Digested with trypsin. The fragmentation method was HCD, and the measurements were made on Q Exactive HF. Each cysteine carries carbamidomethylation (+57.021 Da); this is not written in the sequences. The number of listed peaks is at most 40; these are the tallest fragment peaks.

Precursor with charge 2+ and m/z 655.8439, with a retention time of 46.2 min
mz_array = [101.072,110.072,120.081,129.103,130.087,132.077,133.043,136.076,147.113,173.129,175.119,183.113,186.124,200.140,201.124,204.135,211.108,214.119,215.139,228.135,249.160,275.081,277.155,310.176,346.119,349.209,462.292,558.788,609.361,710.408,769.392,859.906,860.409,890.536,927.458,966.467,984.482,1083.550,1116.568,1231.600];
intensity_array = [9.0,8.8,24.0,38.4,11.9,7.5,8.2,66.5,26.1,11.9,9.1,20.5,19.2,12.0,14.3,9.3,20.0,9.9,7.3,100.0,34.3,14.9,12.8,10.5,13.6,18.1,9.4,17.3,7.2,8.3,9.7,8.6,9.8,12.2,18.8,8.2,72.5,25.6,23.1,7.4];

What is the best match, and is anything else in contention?
LNVGGTCFLTTK
Confidence: confident, 99%

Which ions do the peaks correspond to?
120.081 = imm. F, 129.103 = y1-H2O, 130.087 = y1-NH3, 133.043 = imm. C(cam), 147.113 = y1, 186.124 = internal NV-CO, 200.140 = a2, 211.108 = b2-NH3, 214.119 = internal NV, 215.139 = internal LT, 228.135 = b2, 310.176 = b3-NH3, 349.209 = y3, 462.292 = y4, 609.361 = y5, 769.392 = y6, 927.458 = y8, 966.467 = y9-H2O, 984.482 = y9, 1083.550 = y10

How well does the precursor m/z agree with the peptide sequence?
With a calculated m/z of 655.8423, the error comes to +2.5 ppm.

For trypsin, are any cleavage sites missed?
No missed cleavages.